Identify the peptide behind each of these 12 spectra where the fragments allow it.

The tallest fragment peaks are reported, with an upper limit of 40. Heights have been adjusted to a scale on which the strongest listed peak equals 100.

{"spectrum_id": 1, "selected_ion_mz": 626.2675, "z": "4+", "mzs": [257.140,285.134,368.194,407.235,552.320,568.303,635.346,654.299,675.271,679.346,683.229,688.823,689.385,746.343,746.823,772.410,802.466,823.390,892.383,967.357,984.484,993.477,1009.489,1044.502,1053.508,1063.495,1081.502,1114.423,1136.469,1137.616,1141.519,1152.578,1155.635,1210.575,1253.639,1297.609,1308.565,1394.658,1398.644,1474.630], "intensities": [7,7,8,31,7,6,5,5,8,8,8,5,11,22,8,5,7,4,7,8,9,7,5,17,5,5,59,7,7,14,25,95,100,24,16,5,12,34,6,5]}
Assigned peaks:
y5: 679.35
y8: 1044.50
y10: 1308.57
y12²⁺: 746.82
y10-H3PO4: 1210.58
y11-H3PO4: 1297.61
y12-H3PO4: 1394.66
y12-H2O: 1474.63
b4-H3PO4: 368.19
b6-H3PO4: 568.30
b11-H3PO4: 1009.49
Assignment: AQS[Phospho]VSLEGSAPSPS[Phospho]PMHSHHHR[Label:13C(6)] (toss-up); or AQSVS[Phospho]LEGSAPSPS[Phospho]PMHSHHHR[Label:13C(6)] (long shot); or AQSVSLEGS[Phospho]APSPS[Phospho]PMHSHHHR[Label:13C(6)] (long shot)
The doubt is over which residue is modified.

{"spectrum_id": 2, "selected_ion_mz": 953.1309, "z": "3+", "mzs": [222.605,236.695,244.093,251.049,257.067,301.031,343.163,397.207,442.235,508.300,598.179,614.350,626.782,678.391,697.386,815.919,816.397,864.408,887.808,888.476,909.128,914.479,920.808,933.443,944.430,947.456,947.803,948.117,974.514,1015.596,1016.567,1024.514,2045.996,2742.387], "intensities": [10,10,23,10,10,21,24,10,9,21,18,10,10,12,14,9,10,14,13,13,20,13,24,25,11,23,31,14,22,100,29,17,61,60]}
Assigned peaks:
y9: 1015.60
y9²⁺: 508.30
y19: 2046.00
b2: 244.09
b3: 343.16
b4: 442.24
y19-H3PO4²⁺: 974.51
b6-NH3: 614.35
prec-NH3³⁺: 947.46
Assignment: QDVVGK[Label:2H(4)]T[Phospho]PPSTTVGSHS[Phospho]PPETPVLTR[Label:13C(6)] (long shot); or QDVVGK[Label:2H(4)]T[Phospho]PPSTTVGS[Phospho]HSPPETPVLTR[Label:13C(6)] (long shot); or QDVVGK[Label:2H(4)]T[Phospho]PPS[Phospho]TTVGSHSPPETPVLTR[Label:13C(6)] (long shot); or QDVVGK[Label:2H(4)]T[Phospho]PPSTT[Phospho]VGSHSPPETPVLTR[Label:13C(6)] (long shot)
The doubt is over which residue is modified.

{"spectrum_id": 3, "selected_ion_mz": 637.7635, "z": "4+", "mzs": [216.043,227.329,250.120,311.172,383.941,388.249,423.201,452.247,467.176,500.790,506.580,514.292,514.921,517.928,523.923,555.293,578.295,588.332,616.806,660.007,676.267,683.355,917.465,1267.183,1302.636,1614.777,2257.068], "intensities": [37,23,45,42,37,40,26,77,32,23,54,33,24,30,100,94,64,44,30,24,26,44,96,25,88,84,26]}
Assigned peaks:
y4: 452.25
y6: 676.27
y8²⁺: 467.18
b4: 423.20
b6: 683.36
b8: 917.47
y4-CH4SO: 388.25
y6-H3PO4: 578.30
b13-H2O: 1302.64
b16-H3PO4: 1614.78
Assignment: DGLHFLPHASSSAQS[Phospho]PC[Carbamidomethyl]GS[Phospho]PGM[Oxidation]K[Label:2H(4)] (likely); or DGLHFLPHAS[Phospho]SSAQSPC[Carbamidomethyl]GS[Phospho]PGM[Oxidation]K[Label:2H(4)] (long shot); or DGLHFLPHASS[Phospho]SAQSPC[Carbamidomethyl]GS[Phospho]PGM[Oxidation]K[Label:2H(4)] (long shot); or DGLHFLPHASSS[Phospho]AQSPC[Carbamidomethyl]GS[Phospho]PGM[Oxidation]K[Label:2H(4)] (long shot)
The doubt is over which residue is modified.

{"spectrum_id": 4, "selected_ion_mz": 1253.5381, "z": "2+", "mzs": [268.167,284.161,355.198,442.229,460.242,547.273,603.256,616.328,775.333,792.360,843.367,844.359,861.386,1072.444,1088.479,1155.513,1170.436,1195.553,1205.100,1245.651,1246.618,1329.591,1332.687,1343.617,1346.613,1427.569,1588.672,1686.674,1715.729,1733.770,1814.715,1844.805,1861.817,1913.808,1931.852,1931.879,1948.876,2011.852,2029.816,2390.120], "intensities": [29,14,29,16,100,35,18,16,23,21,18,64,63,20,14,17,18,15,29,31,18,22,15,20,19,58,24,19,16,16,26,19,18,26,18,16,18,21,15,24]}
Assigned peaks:
y5: 460.24
y6: 547.27
b7: 792.36
b19²⁺: 1072.44
y5-H2O: 442.23
b7-NH3: 775.33
b8-H3PO4: 861.39
b10-NH3: 1170.44
b13-H3PO4: 1346.61
b13-NH3: 1427.57
b15-NH3: 1686.67
b16-H3PO4: 1733.77
b16-NH3: 1814.72
b17-H3PO4: 1861.82
b18-H3PO4: 1948.88
b18-NH3: 2029.82
internal-PVA: 268.17
internal-SPV: 284.16
internal-SPVA: 355.20
Assignment: QGADR[Label:13C(6)]EES[Phospho]PMTGVC[Carbamidomethyl]VQQSPVASS (very likely)

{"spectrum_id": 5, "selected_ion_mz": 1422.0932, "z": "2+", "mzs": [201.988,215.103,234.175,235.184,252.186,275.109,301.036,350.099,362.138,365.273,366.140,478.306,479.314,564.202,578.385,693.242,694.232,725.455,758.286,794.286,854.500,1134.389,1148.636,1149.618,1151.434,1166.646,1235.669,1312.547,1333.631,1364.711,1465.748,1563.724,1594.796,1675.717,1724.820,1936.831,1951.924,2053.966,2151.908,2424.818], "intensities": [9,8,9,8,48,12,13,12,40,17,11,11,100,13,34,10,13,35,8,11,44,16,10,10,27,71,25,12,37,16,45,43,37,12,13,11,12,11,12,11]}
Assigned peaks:
y2: 252.19
y3: 365.27
y4: 479.31
y5: 578.39
y6: 725.46
y7: 854.50
y10: 1166.65
y11: 1333.63
y13: 1563.72
b2: 215.10
b3: 362.14
b5: 564.20
b6: 693.24
b7: 794.29
b10: 1151.43
y2-H2O: 234.18
y10-H2O: 1148.64
y10-NH3: 1149.62
y11-H3PO4: 1235.67
y12-H3PO4: 1364.71
y13-H3PO4: 1465.75
y14-H3PO4: 1594.80
y14-NH3: 1675.72
y17-H3PO4: 1951.92
b10-NH3: 1134.39
Assignment: DVM[Oxidation]SDETNNEETES[Phospho]PSQEFVNITK[Label:2H(4)] (near certain)

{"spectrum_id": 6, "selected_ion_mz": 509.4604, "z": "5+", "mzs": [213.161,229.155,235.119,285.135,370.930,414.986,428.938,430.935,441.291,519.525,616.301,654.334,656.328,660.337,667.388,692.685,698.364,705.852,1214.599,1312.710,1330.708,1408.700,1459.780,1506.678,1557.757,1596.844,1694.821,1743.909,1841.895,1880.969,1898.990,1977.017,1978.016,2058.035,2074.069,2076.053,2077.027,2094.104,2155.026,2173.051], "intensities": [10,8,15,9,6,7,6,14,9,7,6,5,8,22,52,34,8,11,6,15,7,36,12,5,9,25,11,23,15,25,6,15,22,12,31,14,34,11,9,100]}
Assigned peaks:
y3: 441.29
y5: 667.39
y11²⁺: 705.85
y12: 1557.76
y13: 1694.82
y14: 1841.90
y17: 2173.05
b2: 213.16
y11-H3PO4: 1312.71
y12-H3PO4: 1459.78
y13-H3PO4: 1596.84
y14-H3PO4: 1743.91
y15-H3PO4: 1880.97
y16-H3PO4: 1978.02
y17-H2O: 2155.03
internal-PH: 235.12
internal-HF: 285.14
internal-PPHFH: 616.30
Assignment: VLSAPPHFHFGQTNR[Label:13C(6)]T[Phospho]PEFLR[Label:13C(6)] (likely); or VLSAPPHFHFGQT[Phospho]NR[Label:13C(6)]TPEFLR[Label:13C(6)] (long shot)
The doubt is over which residue is modified.

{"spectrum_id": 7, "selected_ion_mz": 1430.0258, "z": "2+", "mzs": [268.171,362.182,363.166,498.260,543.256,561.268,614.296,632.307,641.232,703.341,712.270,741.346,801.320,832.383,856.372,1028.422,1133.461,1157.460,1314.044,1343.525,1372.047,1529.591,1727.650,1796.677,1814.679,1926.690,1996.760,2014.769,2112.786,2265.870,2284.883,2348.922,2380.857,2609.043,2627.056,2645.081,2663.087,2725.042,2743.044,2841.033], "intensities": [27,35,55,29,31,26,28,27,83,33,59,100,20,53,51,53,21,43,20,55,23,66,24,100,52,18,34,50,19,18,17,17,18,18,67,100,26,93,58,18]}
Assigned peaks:
y2: 268.17
y4: 498.26
y7: 741.35
y8: 856.37
y10: 1028.42
y11: 1157.46
y13: 1343.53
y15: 1529.59
y17-H3PO4: 1727.65
y18-H3PO4: 1814.68
y20-H3PO4: 2014.77
b8-NH3: 801.32
Assignment: QPAT[Phospho]PTAAESS[Phospho]EGEGEEGDDGGETESR[Label:13C(6)] (likely); or QPAT[Phospho]PTAAES[Phospho]SEGEGEEGDDGGETESR[Label:13C(6)] (long shot); or QPATPT[Phospho]AAESS[Phospho]EGEGEEGDDGGETESR[Label:13C(6)] (long shot)
The doubt is over which residue is modified.

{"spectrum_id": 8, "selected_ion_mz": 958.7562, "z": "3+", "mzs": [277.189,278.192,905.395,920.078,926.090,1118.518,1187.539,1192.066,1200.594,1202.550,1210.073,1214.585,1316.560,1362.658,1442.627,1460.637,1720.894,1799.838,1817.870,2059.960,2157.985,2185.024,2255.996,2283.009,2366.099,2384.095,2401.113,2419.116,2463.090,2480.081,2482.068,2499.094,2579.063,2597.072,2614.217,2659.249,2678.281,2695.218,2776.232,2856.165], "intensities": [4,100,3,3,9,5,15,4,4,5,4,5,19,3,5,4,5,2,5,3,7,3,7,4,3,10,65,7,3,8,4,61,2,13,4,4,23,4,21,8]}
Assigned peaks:
y2: 278.19
b10: 1118.52
b22: 2482.07
b23: 2597.07
b11-H3PO4: 1187.54
b20-H3PO4: 2256.00
b22-H3PO4: 2384.10
b23-H3PO4: 2499.09
b23-H2O: 2579.06
prec-H3PO4³⁺: 926.09
Assignment: SESGTDLR[Label:13C(6)]EHS[Phospho]PSES[Phospho]EK[Label:2H(4)]EVVGADPR[Label:13C(6)] (long shot); or SESGTDLR[Label:13C(6)]EHS[Phospho]PS[Phospho]ESEK[Label:2H(4)]EVVGADPR[Label:13C(6)] (long shot); or SESGTDLR[Label:13C(6)]EHSPS[Phospho]ES[Phospho]EK[Label:2H(4)]EVVGADPR[Label:13C(6)] (long shot)
The doubt is over which residue is modified.

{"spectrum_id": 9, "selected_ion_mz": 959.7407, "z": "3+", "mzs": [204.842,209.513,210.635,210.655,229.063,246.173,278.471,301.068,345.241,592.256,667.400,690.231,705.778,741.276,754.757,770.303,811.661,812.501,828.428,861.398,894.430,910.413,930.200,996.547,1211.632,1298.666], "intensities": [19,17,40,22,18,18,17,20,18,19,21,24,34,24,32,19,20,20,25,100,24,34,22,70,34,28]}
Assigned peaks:
y6: 667.40
y9: 996.55
y11: 1211.63
y12: 1298.67
b11²⁺: 690.23
b12²⁺: 754.76
b12-H3PO4²⁺: 705.78
b13-H3PO4²⁺: 741.28
Assignment: GLR[Label:13C(6)]DS[Phospho]HSS[Phospho]EEDEASSQTDLSQTISK[Label:2H(4)] (long shot); or GLR[Label:13C(6)]DS[Phospho]HS[Phospho]SEEDEASSQTDLSQTISK[Label:2H(4)] (long shot); or GLR[Label:13C(6)]DSHS[Phospho]S[Phospho]EEDEASSQTDLSQTISK[Label:2H(4)] (long shot)
The doubt is over which residue is modified.

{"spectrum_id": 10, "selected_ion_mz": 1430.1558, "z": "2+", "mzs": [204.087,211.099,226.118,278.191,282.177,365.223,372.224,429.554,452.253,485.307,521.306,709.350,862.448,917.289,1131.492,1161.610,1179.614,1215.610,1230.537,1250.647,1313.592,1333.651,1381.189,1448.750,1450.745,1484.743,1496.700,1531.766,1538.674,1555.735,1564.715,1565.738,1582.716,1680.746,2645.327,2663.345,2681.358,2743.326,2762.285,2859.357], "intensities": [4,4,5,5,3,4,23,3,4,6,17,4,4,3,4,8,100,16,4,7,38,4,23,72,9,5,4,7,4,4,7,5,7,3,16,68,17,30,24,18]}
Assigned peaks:
y2: 278.19
y3: 365.22
y4: 452.25
y6: 709.35
y10: 1179.61
y11: 1250.65
y13: 1448.75
b11: 1131.49
b12: 1230.54
y10-H2O: 1161.61
y14-H3PO4: 1531.77
b9-H3PO4: 862.45
b13-H3PO4: 1313.59
b16-H3PO4: 1582.72
prec-H3PO4²⁺: 1381.19
Assignment: S[Phospho]PLLSASHSGNVT[Phospho]PTAPPYLQESSPR[Label:13C(6)] (very likely)

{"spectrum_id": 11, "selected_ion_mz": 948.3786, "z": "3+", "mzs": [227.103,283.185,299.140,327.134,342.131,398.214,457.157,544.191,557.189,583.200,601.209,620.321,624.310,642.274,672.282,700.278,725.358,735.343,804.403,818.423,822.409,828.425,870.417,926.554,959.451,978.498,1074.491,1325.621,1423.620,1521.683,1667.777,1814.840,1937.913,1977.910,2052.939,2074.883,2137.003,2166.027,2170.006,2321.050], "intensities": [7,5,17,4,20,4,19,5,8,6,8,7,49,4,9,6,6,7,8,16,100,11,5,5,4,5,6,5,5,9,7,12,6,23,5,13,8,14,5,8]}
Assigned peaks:
b2: 327.13
b4: 557.19
a2: 299.14
Assignment: YYDDIYFDS[Phospho]DSEDEDR[Label:13C(6)]AVQVT[Phospho]K[Label:2H(4)] (long shot); or YYDDIYFDSDS[Phospho]EDEDR[Label:13C(6)]AVQVT[Phospho]K[Label:2H(4)] (long shot); or YYDDIY[Phospho]FDSDS[Phospho]EDEDR[Label:13C(6)]AVQVTK[Label:2H(4)] (long shot); or YYDDIY[Phospho]FDSDSEDEDR[Label:13C(6)]AVQVT[Phospho]K[Label:2H(4)] (long shot)
The doubt is over which residue is modified.

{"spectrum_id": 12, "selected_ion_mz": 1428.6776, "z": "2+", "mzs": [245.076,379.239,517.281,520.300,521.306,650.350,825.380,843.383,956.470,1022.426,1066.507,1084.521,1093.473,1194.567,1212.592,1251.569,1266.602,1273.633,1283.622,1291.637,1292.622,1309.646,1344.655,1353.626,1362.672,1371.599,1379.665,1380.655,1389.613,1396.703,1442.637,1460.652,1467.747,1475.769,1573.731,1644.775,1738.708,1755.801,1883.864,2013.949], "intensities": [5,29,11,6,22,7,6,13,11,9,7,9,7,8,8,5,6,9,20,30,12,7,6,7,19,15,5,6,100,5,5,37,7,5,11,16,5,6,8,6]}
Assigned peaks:
y3: 379.24
y9: 1022.43
y10: 1093.47
y13: 1389.61
y14: 1460.65
y15: 1573.73
y16: 1644.78
y19: 2013.95
b7: 843.38
b8: 956.47
b9: 1084.52
b10: 1212.59
b11: 1283.62
b12: 1396.70
b13: 1467.75
y13-H3PO4: 1291.64
y13-H2O: 1371.60
y14-H3PO4: 1362.67
y14-H2O: 1442.64
y15-H3PO4: 1475.77
y17-NH3: 1755.80
y18-NH3: 1883.86
b7-H2O: 825.38
b9-H2O: 1066.51
b10-H2O: 1194.57
b11-NH3: 1266.60
Assignment: ISEEQQQLQQALAPAQASSNSST[Phospho]PTR[Label:13C(6)] (toss-up); or ISEEQQQLQQALAPAQASSNS[Phospho]STPTR[Label:13C(6)] (long shot); or ISEEQQQLQQALAPAQASSNSS[Phospho]TPTR[Label:13C(6)] (long shot); or ISEEQQQLQQALAPAQASS[Phospho]NSSTPTR[Label:13C(6)] (long shot)
The doubt is over which residue is modified.

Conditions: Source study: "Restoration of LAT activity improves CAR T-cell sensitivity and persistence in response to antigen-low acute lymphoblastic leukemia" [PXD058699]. Source species: Homo sapiens. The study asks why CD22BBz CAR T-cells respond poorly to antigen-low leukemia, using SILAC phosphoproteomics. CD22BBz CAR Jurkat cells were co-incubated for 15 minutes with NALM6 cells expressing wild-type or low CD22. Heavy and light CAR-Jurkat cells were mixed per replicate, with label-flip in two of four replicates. Protein digestion was performed with trypsin. The instrument used was Q Exactive HF-X. Fragment peaks have been charge-reduced to 1+ wherever their charge could be determined.